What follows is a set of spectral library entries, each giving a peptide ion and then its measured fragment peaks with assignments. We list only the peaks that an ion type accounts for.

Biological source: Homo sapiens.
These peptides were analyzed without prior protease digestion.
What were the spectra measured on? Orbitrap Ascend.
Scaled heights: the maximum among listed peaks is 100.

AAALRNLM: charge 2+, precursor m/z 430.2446
115.09	13	a2
143.08	8	b2
150.06	9	y1
214.12	3	b3
455.27	2	int ALRN
533.29	10	y4
597.35	15	b6
646.37	31	y5
682.43	28	a7
710.43	6	b7
717.41	100	y6
771.43	2	y7-NH3
788.45	19	y7
Confidence: secure

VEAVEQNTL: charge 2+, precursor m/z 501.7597
132.10	25	y1
201.12	100	a2
215.14	9	y2-H2O
229.12	83	b2
233.15	29	y2
300.16	61	b3
329.18	19	y3-H2O
330.17	6	y3-NH3
357.18	6	int VEQ
371.23	23	a4
399.22	15	b4
428.22	10	int AVEQ
429.20	6	int EAVE
528.27	11	b5
656.33	12	b6
753.35	8	b7-NH3
756.39	32	y7-H2O
770.37	9	b7
Confidence: secure